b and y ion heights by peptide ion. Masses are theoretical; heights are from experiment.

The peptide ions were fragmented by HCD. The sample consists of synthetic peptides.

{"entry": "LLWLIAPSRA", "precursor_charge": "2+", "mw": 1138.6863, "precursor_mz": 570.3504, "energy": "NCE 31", "peaks": [[227.175,16,"b2"],[413.255,37,"b3"],[430.241,36,"y4"],[457.266,2,"y8 2+"],[501.278,69,"y5"],[526.339,13,"b4"],[614.362,100,"y6"],[639.423,2,"b5"],[727.446,51,"y7"],[913.525,34,"y8"],[1026.609,2,"y9"]]}

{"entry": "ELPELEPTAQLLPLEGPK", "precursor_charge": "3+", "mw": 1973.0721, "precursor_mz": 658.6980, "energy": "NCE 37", "peaks": [[147.113,25,"y1"],[243.134,18,"b2"],[244.166,23,"y2"],[301.187,39,"y3"],[320.687,11,"y6 2+"],[340.187,24,"b3"],[430.230,22,"y4"],[469.229,36,"b4"],[543.314,10,"y5"],[640.366,100,"y6"],[711.356,4,"b6"],[753.451,35,"y7"],[866.535,13,"y8"]]}

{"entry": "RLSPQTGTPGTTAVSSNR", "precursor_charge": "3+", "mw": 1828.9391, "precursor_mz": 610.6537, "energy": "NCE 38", "peaks": [[175.119,23,"y1"],[270.192,11,"b2"],[289.162,5,"y2"],[291.672,10,"b5 2+"],[342.195,5,"b6 2+"],[357.224,45,"b3"],[367.693,3,"y7 2+"],[370.706,2,"b7 2+"],[376.194,21,"y3"],[421.230,5,"b8 2+"],[454.277,4,"b4"],[463.226,90,"y4"],[495.254,18,"y10 2+"],[498.267,2,"b10 2+"],[562.294,100,"y5"],[582.336,62,"b5"],[633.331,80,"y6"],[683.383,21,"b6"],[734.379,59,"y7"],[740.405,48,"b7"],[771.400,1,"b16 2+"],[835.427,30,"y8"],[837.426,2,"y17 2+"],[841.453,87,"b8"],[892.448,60,"y9"],[989.501,89,"y10"],[995.527,9,"b10"],[1090.549,2,"y11"],[1096.575,2,"b11"],[1147.570,2,"y12"],[1248.618,1,"y13"],[1268.659,2,"b13"]]}

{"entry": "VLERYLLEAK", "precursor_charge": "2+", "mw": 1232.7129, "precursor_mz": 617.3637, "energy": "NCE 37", "peaks": [[147.113,63,"y1"],[213.160,8,"b2"],[218.150,72,"y2"],[342.202,2,"b3"],[347.193,7,"y3"],[387.729,4,"b6 2+"],[444.271,1,"b7 2+"],[446.766,2,"y7 2+"],[460.277,6,"y4"],[498.303,15,"b4"],[567.830,4,"y9 2+"],[573.361,1,"y5"],[661.367,15,"b5"],[736.424,3,"y6"],[774.451,42,"b6"],[887.535,51,"b7"],[892.525,2,"y7"],[1016.578,100,"b8"],[1021.568,14,"y8"],[1087.615,15,"b9"],[1134.652,8,"y9"]]}

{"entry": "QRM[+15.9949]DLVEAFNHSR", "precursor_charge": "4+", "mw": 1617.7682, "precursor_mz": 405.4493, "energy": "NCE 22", "peaks": [[175.119,6,"y1"],[200.109,2,"y3 2+"],[257.130,2,"y4 2+"],[262.151,10,"y2"],[274.118,35,"b4 2+"],[320.495,10,"y8 3+"],[330.660,32,"b5 2+"],[330.664,32,"y5 2+"],[366.183,43,"y6 2+"],[380.195,5,"b6 2+"],[399.210,16,"y3"],[430.704,100,"y7 2+"],[444.716,2,"b7 2+"],[480.234,93,"b8 2+"],[480.238,93,"y8 2+"],[497.577,6,"y12 3+"],[513.253,22,"y4"],[536.780,7,"y9 2+"],[547.229,36,"b4"],[660.313,44,"b5"],[660.321,44,"y5"],[731.358,15,"y6"],[860.401,5,"y7"]]}

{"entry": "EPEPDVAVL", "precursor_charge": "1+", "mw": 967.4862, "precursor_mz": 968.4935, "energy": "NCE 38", "peaks": [[132.102,3,"y1"],[227.103,100,"b2"],[231.170,10,"y2"],[356.145,11,"b3"],[568.225,4,"b5"],[667.293,5,"b6"],[738.330,6,"b7"]]}

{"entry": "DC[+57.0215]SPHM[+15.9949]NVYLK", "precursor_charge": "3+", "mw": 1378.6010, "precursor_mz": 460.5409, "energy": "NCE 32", "peaks": [[147.113,100,"y1"],[212.134,5,"y3 2+"],[260.197,66,"y2"],[276.065,31,"b2"],[423.260,74,"y3"],[460.737,84,"y7 2+"],[509.263,68,"y8 2+"],[522.329,10,"y4"],[552.779,9,"y9 2+"],[636.372,13,"y5"],[783.407,22,"y6"],[858.287,4,"b7"],[920.466,9,"y7"]]}

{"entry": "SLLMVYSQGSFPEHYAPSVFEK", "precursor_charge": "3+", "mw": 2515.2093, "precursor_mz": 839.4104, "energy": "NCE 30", "peaks": [[147.113,14,"y1"],[201.123,79,"b2"],[276.155,12,"y2"],[314.207,100,"b3"],[423.224,21,"y3"],[445.248,31,"b4"],[522.292,3,"y4"],[539.272,8,"y9 2+"],[544.316,10,"b5"],[609.324,2,"y5"],[652.320,17,"y11 2+"],[706.377,36,"y6"],[707.380,21,"b6"],[725.854,8,"y12 2+"],[769.370,3,"y13 2+"],[777.414,20,"y7"],[797.880,15,"y14 2+"],[861.910,3,"y15 2+"],[905.426,21,"y16 2+"],[905.927,47,"b16 2+"],[940.477,13,"y8"],[986.957,31,"y17 2+"],[1036.492,16,"y18 2+"],[1077.536,6,"y9"],[1102.012,7,"y19 2+"],[1158.554,3,"y20 2+"],[1303.632,27,"y11"],[1450.700,6,"y12"],[1594.754,5,"y14"]]}

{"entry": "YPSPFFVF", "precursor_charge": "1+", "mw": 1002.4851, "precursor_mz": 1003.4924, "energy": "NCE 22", "peaks": [[261.123,3,"b2"],[348.155,3,"b3"],[412.223,4,"y3"],[445.208,2,"b4"],[592.277,18,"b5"],[656.344,61,"y5"],[739.345,46,"b6"],[743.376,17,"y6"],[838.413,100,"b7"],[840.429,12,"y7"]]}